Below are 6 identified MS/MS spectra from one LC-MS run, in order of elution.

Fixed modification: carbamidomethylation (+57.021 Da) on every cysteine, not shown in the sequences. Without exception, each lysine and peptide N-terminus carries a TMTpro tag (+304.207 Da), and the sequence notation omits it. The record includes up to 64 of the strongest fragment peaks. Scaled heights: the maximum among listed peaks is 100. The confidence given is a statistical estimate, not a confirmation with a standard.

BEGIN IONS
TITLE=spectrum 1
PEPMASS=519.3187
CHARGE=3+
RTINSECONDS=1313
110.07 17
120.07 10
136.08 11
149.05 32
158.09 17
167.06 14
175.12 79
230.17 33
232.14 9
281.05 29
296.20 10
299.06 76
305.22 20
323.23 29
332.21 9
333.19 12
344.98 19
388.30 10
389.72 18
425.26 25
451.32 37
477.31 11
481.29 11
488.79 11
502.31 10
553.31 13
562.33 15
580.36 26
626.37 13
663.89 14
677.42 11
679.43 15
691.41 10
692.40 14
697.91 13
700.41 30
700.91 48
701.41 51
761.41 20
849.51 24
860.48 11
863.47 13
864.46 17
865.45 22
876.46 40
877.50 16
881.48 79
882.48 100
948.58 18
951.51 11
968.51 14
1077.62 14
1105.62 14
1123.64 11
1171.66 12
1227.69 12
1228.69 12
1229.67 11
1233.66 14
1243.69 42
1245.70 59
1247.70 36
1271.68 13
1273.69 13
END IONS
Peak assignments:
  451.32 y1
  580.36 y2
  679.43 y3
  691.41 b3
  389.72 b4^2
  488.79 b6^2
  1105.62 b7
  553.31 b7^2
  1077.62 y7-18
  761.41 b4-17
  860.48 b5-17
  305.22 tag ion
Proposed peptide: RTESVVEK
Assignment confidence: 0.90
Not ruled out: none
Mods: only the fixed ones
Precursor mass error: +7.5 ppm
Measured neutral mass: 1554.934 Da

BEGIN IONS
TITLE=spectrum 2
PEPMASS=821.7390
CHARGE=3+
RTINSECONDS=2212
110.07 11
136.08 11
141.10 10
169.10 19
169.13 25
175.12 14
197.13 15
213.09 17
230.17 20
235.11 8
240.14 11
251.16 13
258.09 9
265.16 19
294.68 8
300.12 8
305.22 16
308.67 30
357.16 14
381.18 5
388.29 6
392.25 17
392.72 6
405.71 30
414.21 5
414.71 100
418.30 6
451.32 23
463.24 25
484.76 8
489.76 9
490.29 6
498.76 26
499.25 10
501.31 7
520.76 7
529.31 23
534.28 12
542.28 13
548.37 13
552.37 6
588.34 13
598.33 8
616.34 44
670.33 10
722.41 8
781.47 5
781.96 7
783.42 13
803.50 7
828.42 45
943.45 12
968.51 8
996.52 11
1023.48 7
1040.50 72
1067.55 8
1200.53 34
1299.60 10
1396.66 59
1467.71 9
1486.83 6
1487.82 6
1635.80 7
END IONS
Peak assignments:
  175.12 y1
  542.28 y4
  670.33 y5
  783.42 y6
  943.45 y7
  1040.50 y8
  520.76 y8^2
  1200.53 y9
  1299.60 y10
  1396.66 y11
  1467.71 y12
  392.25 b1
  529.31 b2
  265.16 b2^2
  616.34 b3
  308.67 b3^2
  828.42 b5
  414.71 b5^2
  463.24 b6^2
  996.52 b7
  498.76 b7^2
  1067.55 b8
  534.28 b8^2
  1023.48 y8-17
  598.33 b3-18
  405.71 b5-18^2
  489.76 b7-18^2
  501.31 a2
  588.34 a3
  968.51 a7
  141.10 internal PA-28
  169.10 internal PA
  169.13 internal PV-28
  197.13 internal PV
  213.09 internal PD
  240.14 internal PAA
  258.09 internal CP
  300.12 internal SPD
  381.18 internal PDPA
  110.07 imm H
  136.08 imm Y
  305.22 tag ion
Proposed peptide: SHSPDPAAPVCPCLQGFYR
Assignment confidence: 0.99
Not ruled out: none
Mods: only the fixed ones
Precursor mass error: +6.3 ppm
Measured neutral mass: 2462.195 Da

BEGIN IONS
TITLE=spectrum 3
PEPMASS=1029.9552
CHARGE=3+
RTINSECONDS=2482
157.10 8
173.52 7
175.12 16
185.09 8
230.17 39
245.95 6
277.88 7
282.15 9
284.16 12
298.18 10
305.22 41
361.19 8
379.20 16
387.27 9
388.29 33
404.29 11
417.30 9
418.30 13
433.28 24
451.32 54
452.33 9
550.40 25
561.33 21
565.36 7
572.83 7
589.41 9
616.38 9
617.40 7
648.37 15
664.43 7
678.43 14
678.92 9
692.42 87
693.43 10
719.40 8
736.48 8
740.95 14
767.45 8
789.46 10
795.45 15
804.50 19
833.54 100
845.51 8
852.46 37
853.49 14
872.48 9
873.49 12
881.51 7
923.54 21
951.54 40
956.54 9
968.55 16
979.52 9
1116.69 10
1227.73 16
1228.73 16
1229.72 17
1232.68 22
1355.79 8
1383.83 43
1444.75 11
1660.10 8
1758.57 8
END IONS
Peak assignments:
  451.32 y1
  550.40 y2
  736.48 y4
  833.54 y5
  1116.69 y8
  804.50 y13^2
  433.28 b1
  561.33 b2
  648.37 b3
  795.45 b4
  852.46 b5
  951.54 b6
  1383.83 b7
  692.42 b7^2
  740.95 b8^2
  789.46 b9^2
  881.51 b11^2
  767.45 a4
  157.10 internal GV
  185.09 internal PS
  282.15 internal PPS
  284.16 internal SPV
  298.18 internal SPL
  379.20 internal PPPS
  305.22 tag ion
Proposed peptide: QQSFGVKPPPSPLSPVPSVVK
Assignment confidence: 0.99
Not ruled out: none
Mods: only the fixed ones
Precursor mass error: +4.0 ppm
Measured neutral mass: 3086.844 Da

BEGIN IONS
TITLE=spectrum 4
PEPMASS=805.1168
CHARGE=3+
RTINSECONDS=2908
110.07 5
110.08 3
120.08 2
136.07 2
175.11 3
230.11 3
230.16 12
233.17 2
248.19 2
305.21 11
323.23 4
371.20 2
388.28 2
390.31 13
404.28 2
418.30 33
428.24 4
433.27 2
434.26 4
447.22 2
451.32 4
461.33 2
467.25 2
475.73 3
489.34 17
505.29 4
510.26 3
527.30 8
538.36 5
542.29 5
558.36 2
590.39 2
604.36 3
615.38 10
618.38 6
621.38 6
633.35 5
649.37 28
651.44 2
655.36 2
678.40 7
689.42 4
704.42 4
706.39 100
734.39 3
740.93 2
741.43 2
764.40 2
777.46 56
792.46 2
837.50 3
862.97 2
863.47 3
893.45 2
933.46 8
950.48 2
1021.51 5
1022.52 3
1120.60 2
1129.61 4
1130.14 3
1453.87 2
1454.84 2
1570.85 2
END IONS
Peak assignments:
  527.30 y5
  655.36 y6
  933.46 y8
  862.97 y12^2
  434.26 b1
  505.29 b2
  618.38 b3
  689.42 b4
  510.26 y5-17
  590.39 a3
  863.47 y12^2 iso1
Proposed peptide: EALAPFKDFMQPPASR
Assignment confidence: 0.90
Not ruled out: none
Mods: only the fixed ones
Precursor mass error: +6.8 ppm
Measured neutral mass: 2412.329 Da

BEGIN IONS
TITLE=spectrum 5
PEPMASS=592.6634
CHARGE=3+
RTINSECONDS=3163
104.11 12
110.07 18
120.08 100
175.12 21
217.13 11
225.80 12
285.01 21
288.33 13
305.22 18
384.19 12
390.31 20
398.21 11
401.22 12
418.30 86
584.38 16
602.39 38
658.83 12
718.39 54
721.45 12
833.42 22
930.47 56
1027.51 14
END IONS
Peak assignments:
  175.12 y1
  401.22 y3
  718.39 y6
  833.42 y7
  930.47 y8
  1027.51 y9
  418.30 b1
  602.39 b3
  384.19 y3-17
  584.38 b3-18
  390.31 a1
  120.08 imm F
  305.22 tag ion
Proposed peptide: IPSFPPDLGFPER
Assignment confidence: 0.99
Not ruled out: none
Mods: only the fixed ones
Precursor mass error: +5.9 ppm
Measured neutral mass: 1774.968 Da

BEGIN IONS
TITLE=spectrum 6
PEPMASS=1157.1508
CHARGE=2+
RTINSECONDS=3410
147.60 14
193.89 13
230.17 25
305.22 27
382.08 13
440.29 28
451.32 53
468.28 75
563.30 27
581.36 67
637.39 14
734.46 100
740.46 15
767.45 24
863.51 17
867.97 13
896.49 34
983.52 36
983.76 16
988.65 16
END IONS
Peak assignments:
  451.32 y1
  637.39 y2
  734.46 y3
  863.51 y4
  468.28 b1
  581.36 b2
  767.45 b3
  896.49 b4
  983.52 b5
  440.29 a1
  305.22 tag ion
Proposed peptide: YLWESPSLAVEPWK
Assignment confidence: 0.99
Not ruled out: none
Mods: only the fixed ones
Precursor mass error: +7.3 ppm
Measured neutral mass: 2312.287 Da

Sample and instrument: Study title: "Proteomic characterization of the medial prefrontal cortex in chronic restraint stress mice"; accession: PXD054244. The biological source of the sample is Mus musculus. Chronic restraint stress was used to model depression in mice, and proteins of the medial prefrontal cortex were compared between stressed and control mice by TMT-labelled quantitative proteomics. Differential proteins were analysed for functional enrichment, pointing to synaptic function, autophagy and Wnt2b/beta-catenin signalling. Sample conditions: material: medial prefrontal cortex. The digesting enzyme was trypsin. Analysis was carried out on Orbitrap Fusion Lumos.